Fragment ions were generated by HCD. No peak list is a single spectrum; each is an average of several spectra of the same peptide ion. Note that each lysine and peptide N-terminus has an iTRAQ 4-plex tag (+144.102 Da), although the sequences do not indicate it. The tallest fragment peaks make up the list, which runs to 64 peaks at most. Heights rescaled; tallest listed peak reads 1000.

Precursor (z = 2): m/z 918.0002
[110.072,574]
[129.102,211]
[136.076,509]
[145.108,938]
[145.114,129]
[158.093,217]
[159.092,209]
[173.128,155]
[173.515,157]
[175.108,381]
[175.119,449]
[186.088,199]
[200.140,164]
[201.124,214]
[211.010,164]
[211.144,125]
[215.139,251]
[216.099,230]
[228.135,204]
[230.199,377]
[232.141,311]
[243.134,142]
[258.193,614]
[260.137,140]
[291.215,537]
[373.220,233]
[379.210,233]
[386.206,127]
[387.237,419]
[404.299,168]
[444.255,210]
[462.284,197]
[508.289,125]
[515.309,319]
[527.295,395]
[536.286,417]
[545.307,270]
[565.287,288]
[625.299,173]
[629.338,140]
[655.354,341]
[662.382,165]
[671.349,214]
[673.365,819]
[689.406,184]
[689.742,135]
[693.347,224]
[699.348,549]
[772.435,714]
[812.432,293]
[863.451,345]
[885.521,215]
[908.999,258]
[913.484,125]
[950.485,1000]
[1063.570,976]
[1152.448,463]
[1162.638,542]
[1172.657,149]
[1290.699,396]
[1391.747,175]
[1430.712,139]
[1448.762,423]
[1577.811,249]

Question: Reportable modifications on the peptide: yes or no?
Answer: The answer is no.

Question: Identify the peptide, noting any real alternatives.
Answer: IEGTQVLSGIQWFGR (confidence 99%)

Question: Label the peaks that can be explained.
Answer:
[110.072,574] ?
[129.102,211] ?
[136.076,509] ?
[145.108,938] tag ion
[145.114,129] ?
[158.093,217] y1-17
[159.092,209] imm(W)
[173.128,155] int. LS-28
[173.515,157] ?
[175.108,381] ?
[175.119,449] y1
[186.088,199] ?
[200.140,164] int. QV-28
[201.124,214] int. LS
[211.010,164] ?
[211.144,125] ?
[215.139,251] ?
[216.099,230] ?
[228.135,204] int. QV
[230.199,377] a1
[232.141,311] y2
[243.134,142] ?
[258.193,614] b1
[260.137,140] ?
[291.215,537] ?
[373.220,233] ?
[379.210,233] y3
[386.206,127] int. GTQV
[387.237,419] b2
[404.299,168] ?
[444.255,210] b3
[462.284,197] ?
[508.289,125] ?
[515.309,319] ?
[527.295,395] b4-18
[536.286,417] ?
[545.307,270] b4
[565.287,288] y4
[625.299,173] ?
[629.338,140] ?
[655.354,341] b5-18
[662.382,165] ?
[671.349,214] ?
[673.365,819] b5
[689.406,184] ?
[689.742,135] ?
[693.347,224] y5
[699.348,549] ?
[772.435,714] b6
[812.432,293] ?
[863.451,345] y7
[885.521,215] b7
[908.999,258] precursor-18(2+)
[913.484,125] ?
[950.485,1000] y8
[1063.570,976] y9
[1152.448,463] ?
[1162.638,542] y10
[1172.657,149] ?
[1290.699,396] y11
[1391.747,175] y12
[1430.712,139] ?
[1448.762,423] y13
[1577.811,249] y14

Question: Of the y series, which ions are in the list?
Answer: y1, y2, y3, y4, y5, y7, y8, y9, y10, y11, y12, y13 and y14.